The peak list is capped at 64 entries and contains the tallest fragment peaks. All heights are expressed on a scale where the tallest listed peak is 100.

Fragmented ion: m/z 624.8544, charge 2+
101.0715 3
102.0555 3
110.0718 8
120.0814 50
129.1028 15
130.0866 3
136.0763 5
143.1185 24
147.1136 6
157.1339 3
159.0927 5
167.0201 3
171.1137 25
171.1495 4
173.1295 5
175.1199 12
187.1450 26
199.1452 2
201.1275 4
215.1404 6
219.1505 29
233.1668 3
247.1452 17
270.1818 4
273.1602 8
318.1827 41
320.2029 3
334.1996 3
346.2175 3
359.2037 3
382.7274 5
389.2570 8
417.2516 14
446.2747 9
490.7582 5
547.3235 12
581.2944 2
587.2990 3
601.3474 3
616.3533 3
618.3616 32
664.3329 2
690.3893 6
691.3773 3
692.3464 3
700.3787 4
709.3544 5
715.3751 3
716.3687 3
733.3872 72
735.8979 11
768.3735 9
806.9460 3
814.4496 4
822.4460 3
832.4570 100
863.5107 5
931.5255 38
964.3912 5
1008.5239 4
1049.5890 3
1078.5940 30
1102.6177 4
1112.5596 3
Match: AVFVVDATGTIR
Conf.: 99%
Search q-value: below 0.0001
Protein: Peroxiredoxin (MMP1174, Q6LY19)
Protein positions: 123-134
Order not shown by the fragments: A1-V2, T10-I11
Fragment assignments: imm. F (120.0814) | a2 (143.1185) | b2 (171.1137) | int VV-CO (171.1495) | y1 (175.1199) | int TI-CO (187.1450) | int VV (199.1452) | int TI (215.1404) | int VF-CO (219.1505) | int VF (247.1452) | b3 (318.1827) | y3 (389.2570) | b4 (417.2516) | y4 (446.2747) | y5 (547.3235) | y6 (618.3616) | y7-H2O (715.3751) | y7 (733.3872) | y8-H2O (814.4496) | y8 (832.4570) | y9 (931.5255) | y10 (1078.5940)

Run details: The study covers Nitratidesulfovibrio vulgaris str. Hildenborough and Methanococcus maripaludis S2. Sample details: material: whole cells; medium: CCMA medium, anaerobic, 37 °C; time: stationary phase. Protease used: trypsin. Instrument: Orbitrap Exploris 480; fragmentation: HCD.